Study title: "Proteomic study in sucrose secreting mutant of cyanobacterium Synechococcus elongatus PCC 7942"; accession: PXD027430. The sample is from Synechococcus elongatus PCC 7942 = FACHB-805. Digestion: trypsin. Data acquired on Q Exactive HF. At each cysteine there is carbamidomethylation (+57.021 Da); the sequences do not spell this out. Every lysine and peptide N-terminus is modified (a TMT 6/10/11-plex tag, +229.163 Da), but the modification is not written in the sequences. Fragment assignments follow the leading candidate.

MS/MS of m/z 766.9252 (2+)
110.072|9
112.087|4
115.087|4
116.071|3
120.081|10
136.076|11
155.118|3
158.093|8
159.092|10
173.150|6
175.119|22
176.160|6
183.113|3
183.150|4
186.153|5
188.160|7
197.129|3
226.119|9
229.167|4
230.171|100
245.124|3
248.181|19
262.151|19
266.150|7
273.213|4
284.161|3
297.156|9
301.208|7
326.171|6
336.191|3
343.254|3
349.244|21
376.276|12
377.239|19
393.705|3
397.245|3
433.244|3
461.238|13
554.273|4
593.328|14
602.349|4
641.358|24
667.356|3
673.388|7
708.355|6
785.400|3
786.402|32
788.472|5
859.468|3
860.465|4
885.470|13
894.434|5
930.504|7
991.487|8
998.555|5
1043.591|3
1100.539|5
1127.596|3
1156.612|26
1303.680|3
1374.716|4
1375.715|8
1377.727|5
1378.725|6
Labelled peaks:
y1 +R 175.119
y2 +S 262.151
y7 860.465
y10 +PQA 1156.612
b1 +F 377.239
b3 +PQ 602.349
b4 +A 673.388
b5 +W 859.468
b6 +A 930.504
b7 +L 1043.591
y1-NH3 158.093
y2-NH3 245.124
a1 349.244
internal PQA 297.156
internal PQAWA 554.273
internal PQAWAL 667.356
Imm-R-NH3 112.087
Imm-F 120.081
Imm-W 159.092
whole tag 230.171
Proposed peptide: FPQAWALVESR
Confidence: 0.99
Mods: only the fixed ones
Monoisotopic mass: 1531.8350 Da
Precursor error: +0.6 ppm
Share of listed intensity explained: 48%
Bond coverage: 8 of 10
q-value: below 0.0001
Observed mass: 1531.836 Da
Order not fixed by the main ion series: P2-Q3, V8-E9